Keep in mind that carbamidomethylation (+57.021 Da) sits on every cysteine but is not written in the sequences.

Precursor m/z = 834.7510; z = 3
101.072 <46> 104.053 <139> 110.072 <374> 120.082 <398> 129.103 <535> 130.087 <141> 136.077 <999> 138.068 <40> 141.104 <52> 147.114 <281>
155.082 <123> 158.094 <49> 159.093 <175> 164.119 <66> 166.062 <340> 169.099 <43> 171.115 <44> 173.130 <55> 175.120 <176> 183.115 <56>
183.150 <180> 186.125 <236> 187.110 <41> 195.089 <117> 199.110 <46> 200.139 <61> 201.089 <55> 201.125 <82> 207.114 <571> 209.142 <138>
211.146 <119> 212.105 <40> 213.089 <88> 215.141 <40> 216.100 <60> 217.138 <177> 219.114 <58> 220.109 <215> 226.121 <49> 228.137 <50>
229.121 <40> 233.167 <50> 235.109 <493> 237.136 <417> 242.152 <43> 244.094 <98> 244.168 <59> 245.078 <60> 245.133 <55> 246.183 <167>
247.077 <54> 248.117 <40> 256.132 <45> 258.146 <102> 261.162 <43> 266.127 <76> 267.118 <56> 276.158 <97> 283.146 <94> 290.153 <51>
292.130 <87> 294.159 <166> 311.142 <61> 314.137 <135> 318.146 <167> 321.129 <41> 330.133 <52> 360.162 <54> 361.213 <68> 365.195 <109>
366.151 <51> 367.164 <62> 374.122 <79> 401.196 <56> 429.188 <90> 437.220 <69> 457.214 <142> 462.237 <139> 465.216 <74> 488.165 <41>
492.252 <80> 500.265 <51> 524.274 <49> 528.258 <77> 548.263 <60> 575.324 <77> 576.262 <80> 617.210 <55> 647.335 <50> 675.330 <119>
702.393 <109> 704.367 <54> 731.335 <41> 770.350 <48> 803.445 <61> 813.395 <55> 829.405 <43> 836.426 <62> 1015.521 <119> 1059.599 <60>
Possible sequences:
1) VHGAYFPGYFYGKPDTPIMDVK: very strong, 99%
Formula: C120H168N26O31S
Precursor error: +8.9 ppm
Share of listed intensity explained: 47%
Cleavages seen: 13 of 21
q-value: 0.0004
Source protein: F-type H+-transporting ATPase subunit f (CLF_100546, G7Y3P8)
Organism: Clonorchis sinensis
Peak annotations: immonium M = 104.053 | immonium H = 110.072 | immonium F = 120.082 | y1-H2O+ = 129.103 | y1-NH3+ = 130.087 | immonium Y = 136.077 | y1+ = 147.114 | a2+ = 209.142 | b2+ = 237.136 | y2+ = 246.183 | HGA internal = 266.127 | GAY internal = 292.130 | b3+ = 294.159 | PDT internal = 314.137 | PGY internal = 318.146 | IMD internal = 360.162 | y3+ = 361.213 | b4+ = 365.195 | HGAY internal = 429.188 | PIMD internal = 457.214 | YFPG internal = 465.216 | y4+ = 492.252 | a5+ = 500.265 | PDTPI internal = 524.274 | b5+ = 528.258 | a6+ = 647.335 | b6+ = 675.330 | y6+ = 702.393 | y7+ = 803.445 | b8+ = 829.405 | y9+ = 1015.521

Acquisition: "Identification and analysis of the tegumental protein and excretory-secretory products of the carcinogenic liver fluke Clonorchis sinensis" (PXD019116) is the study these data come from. The study's record names Rattus norvegicus and Clonorchis sinensis. Proteins were cut into peptides with trypsin. Which instrument? LTQ Orbitrap Elite.